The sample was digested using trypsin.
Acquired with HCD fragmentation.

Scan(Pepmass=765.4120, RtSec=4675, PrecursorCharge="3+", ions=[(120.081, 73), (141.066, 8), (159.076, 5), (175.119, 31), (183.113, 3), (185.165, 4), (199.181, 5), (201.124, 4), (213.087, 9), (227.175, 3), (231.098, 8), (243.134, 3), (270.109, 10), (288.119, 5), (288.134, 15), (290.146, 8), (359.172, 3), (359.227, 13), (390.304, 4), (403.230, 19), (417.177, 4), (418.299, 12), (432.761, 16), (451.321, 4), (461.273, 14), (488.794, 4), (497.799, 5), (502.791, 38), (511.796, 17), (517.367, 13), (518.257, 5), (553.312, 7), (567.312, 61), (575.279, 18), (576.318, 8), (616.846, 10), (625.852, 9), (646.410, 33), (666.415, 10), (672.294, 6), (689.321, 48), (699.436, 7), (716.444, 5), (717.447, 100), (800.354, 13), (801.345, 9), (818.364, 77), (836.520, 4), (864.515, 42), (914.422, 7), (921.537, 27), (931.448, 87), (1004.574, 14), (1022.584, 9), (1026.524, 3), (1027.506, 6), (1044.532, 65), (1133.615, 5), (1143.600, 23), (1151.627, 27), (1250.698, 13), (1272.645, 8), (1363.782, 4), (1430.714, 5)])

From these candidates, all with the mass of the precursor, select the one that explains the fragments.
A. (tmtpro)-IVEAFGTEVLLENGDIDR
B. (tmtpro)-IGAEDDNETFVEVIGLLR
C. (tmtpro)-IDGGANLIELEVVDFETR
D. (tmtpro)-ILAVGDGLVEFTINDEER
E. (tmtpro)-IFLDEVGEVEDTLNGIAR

Answer: A
Matched b and y ions stand at 22 for A, 2 for B, 2 for C, 2 for D and 2 for E.

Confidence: 99%
Marked peaks:
120.081: immonium F
141.066: int. GT-H2O
159.076: int. GT
175.119: y1
199.181: int. LL-CO
213.087: int. TE-H2O
227.175: int. LL
231.098: int. TE
243.134: int. LE
270.109: int. GTE-H2O
288.119: int. GTE
290.146: y2
390.304: a1
403.230: y3
418.299: b1
517.367: b2
518.257: y4
575.279: y5
646.410: b3
672.294: y6-NH3
689.321: y6
699.436: b4-H2O
717.447: b4
800.354: y7-H2O
801.345: y7-NH3
818.364: y7
836.520: a5
864.515: b5
914.422: y8-NH3
921.537: b6
931.448: y8
1004.574: b7-H2O
1022.584: b7
1026.524: y9-H2O
1027.506: y9-NH3
1044.532: y9
1133.615: b8-H2O
1143.600: y10
1151.627: b8
1250.698: b9
1272.645: y11
1363.782: b10
1430.714: y13